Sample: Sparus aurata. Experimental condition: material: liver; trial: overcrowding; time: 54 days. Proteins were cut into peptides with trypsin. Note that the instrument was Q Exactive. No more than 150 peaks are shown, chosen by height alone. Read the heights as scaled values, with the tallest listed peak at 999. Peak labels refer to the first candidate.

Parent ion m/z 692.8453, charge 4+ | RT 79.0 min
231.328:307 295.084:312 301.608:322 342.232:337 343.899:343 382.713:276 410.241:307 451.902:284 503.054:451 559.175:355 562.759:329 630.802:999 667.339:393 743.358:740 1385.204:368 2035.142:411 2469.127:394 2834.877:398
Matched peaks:
667.339  y5
630.802  b11++
743.358  b13++ +PQ
Interpretation: HQSEIRPGEPEPQILDFQTQQYK (prob. 0.60)